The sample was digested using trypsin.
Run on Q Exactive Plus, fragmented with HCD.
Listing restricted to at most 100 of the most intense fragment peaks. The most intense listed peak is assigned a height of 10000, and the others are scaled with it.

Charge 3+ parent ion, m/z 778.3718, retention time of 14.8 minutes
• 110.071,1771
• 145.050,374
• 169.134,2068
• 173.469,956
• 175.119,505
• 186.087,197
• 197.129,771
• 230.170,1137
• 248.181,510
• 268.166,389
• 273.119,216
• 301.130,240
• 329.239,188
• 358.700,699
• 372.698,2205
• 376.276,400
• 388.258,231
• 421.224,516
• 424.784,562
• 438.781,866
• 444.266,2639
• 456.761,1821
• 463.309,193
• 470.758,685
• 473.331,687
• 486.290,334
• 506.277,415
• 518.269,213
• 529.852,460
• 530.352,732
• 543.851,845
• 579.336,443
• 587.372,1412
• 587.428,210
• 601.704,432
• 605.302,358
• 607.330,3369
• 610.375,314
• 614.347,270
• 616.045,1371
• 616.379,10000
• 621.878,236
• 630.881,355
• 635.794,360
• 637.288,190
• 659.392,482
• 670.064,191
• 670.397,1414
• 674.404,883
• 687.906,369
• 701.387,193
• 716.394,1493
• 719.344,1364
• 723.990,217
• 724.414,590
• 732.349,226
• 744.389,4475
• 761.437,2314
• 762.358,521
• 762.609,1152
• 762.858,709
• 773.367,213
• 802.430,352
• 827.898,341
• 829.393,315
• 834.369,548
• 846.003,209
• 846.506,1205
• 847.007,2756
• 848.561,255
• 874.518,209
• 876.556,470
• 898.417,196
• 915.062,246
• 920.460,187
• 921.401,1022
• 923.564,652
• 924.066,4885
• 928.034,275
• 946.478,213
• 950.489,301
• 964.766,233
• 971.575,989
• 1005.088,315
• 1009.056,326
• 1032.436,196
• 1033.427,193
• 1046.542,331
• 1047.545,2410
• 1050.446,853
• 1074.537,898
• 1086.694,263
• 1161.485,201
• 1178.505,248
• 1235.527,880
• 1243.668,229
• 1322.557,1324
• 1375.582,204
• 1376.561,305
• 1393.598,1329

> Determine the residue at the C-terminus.
Arginine, R.

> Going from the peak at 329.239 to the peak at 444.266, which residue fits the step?
A residue mass of 115.027, that of aspartate (D), matches the observed gap of 115.027.

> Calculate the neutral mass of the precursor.
The neutral mass is 2332.094 Da, from (m/z − 1.00728) × 3.

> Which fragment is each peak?
- y1, 175.119
- y4, 518.269
- y5, 605.302
- y6, 719.344
- y7, 834.369
- y8, 921.401
- y9, 1050.446
- y10, 1178.505
- y11, 1235.527
- y12, 1322.557
- y13, 1393.598
- b1, 329.239
- b2, 444.266
- b3, 607.330
- b4, 744.389
- b4^2, 372.698
- b5^2, 421.224
- b6^2, 470.758
- b7^2, 506.277
- y9-18, 1032.436
- y9-17, 1033.427
- y10-17, 1161.485
- y13-18, 1375.582
- y13-17, 1376.561
- a3, 579.336
- a4, 716.394
- PVA internal, 268.166
- SGQ internal, 273.119
- imm. H, 110.071
- intact tag, 230.170

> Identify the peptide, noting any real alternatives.
[TMT6plex]-VDYHPVASGQESDNSSQQR
Estimated probability: 99%

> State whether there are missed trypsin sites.
Missed cleavages: none.